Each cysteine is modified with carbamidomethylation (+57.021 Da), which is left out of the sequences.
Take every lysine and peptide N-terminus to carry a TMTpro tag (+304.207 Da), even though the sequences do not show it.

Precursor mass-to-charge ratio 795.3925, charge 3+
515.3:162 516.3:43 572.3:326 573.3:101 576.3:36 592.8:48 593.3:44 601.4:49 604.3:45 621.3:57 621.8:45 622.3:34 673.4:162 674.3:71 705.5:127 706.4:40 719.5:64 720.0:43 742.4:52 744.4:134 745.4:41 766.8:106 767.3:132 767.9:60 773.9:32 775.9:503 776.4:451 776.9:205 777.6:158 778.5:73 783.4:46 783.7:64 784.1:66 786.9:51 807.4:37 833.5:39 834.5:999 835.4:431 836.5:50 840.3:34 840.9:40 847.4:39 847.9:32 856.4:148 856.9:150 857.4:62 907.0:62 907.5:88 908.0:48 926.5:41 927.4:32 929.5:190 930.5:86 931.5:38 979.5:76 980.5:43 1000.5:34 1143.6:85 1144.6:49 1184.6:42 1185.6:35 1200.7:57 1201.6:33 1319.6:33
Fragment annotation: 515.3 y5, 572.3 y6, 673.4 y7, 744.4 y8, 929.5 y10, 1000.5 y11, 1184.6 y13, 621.3 y14++, 775.9 y17++, 576.3 b3, 705.5 b4, 834.5 b5, 1143.6 b8, 1200.7 b9, 856.4 b15++, 907.0 b16++, 766.8 y17-H2O++, 516.3 y5 13C, 573.3 y6 13C, 674.3 y7 13C, 706.4 b4 13C, 745.4 y8 13C, 835.4 b5 13C, 930.5 y10 13C, 1144.6 b8 13C, 1185.6 y13 13C, 1201.6 b9 13C
Proposed sequence: ASLEEPPDGPSAGQATGPGEGR, 99%
Modified residues: only the fixed ones | Matched intensity: 61% | Backbone bonds with an ion: 11 of 21 | Protein: Phosphatidylserine synthase 2 (PTDSS2, Q9BVG9) | Location: 23-44 | Species: Homo sapiens

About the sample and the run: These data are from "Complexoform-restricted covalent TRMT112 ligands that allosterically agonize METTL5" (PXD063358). The analysed material came from Homo sapiens. Recorded for this sample: strain: Ramos; material: cells; extract: streptavidin enrichment of probe-labelled proteins (protein-directed ABPP); method: TMT multiplex, MS3, Orbitrap; multiplexed conditions: DMSO or competitors FWG-1A, FWG-1B, FWG-2A, FWG-2B (50 µM, 3 h) followed by alkyne probes FWG-3A, FWG-3B, FWG-4A, FWG-4B (10 µM, 1 h); fraction: 03. Enzyme: trypsin. Tandem mass spectra were obtained by CID. Fragments were measured at unit resolution, so match them within 0.5 m/z.